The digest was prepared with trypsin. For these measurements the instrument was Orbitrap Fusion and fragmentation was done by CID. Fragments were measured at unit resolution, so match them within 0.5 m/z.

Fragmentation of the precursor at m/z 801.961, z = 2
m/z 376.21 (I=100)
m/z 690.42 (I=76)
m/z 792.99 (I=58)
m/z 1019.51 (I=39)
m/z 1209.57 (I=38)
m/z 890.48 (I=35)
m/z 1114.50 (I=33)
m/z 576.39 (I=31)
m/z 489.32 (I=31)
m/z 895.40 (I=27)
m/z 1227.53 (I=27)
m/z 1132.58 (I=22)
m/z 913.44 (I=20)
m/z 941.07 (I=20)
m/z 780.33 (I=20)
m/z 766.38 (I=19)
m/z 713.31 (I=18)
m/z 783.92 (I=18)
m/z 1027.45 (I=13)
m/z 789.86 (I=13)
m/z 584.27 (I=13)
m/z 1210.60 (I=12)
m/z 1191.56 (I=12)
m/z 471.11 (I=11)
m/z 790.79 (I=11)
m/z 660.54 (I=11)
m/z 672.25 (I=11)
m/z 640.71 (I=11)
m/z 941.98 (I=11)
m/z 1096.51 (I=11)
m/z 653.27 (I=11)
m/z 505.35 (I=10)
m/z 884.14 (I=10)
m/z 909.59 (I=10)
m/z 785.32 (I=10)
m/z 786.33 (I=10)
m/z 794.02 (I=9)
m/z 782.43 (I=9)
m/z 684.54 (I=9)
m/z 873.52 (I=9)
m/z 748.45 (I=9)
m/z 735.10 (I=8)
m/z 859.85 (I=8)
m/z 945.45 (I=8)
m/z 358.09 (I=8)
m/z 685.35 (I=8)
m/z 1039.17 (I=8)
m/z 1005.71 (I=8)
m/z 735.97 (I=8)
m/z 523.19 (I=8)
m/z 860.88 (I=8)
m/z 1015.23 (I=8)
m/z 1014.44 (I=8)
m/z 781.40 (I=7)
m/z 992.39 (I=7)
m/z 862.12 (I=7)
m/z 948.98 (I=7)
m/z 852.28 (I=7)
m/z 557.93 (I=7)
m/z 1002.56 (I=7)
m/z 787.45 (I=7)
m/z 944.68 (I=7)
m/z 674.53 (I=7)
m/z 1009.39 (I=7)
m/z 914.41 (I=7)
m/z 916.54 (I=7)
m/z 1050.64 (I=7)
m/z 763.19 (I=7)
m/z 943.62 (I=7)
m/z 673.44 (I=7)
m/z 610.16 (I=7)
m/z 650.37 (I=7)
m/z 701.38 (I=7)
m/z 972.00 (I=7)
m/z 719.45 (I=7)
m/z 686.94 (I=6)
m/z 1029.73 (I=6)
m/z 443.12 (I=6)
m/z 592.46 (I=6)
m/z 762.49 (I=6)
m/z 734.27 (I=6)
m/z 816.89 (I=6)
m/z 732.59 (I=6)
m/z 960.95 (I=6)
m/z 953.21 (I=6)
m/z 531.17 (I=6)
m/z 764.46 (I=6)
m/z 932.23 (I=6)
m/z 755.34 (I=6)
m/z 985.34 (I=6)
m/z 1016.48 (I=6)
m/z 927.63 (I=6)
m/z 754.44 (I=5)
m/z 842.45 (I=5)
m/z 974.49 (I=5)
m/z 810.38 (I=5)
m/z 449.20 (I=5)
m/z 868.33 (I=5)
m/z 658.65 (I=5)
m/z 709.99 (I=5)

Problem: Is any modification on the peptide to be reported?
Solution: Yes, it bears a TMT 6/10/11-plex tag on K12.

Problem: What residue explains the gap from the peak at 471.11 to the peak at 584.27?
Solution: Taking the difference yields 113.16, in agreement with leucine or isoleucine (L/I), residue mass 113.08.

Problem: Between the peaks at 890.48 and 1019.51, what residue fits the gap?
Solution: The gap comes to 129.03. The residue that fits is glutamate (E), residue mass 129.04.

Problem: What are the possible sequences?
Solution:
1. LEDILESINSIK(+229.16) 99%

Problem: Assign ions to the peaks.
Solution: b3 = 358.09 | y1 = 376.21 | a4 = 443.12 | b4 = 471.11 | y2 = 489.32 | y3 = 576.39 | b5 = 584.27 | y4 = 690.42 | b6 = 713.31 | prec-H2O^2+ = 792.99 | y6 = 890.48 | b8-H2O = 895.40 | b8 = 913.44 | b8 iso1 = 914.41 | y7-NH3 = 1002.56 | b9-H2O = 1009.39 | y7 = 1019.51 | b9 = 1027.45 | b10-H2O = 1096.51 | b10 = 1114.50 | y8 = 1132.58 | b11-H2O = 1209.57 | b11 = 1227.53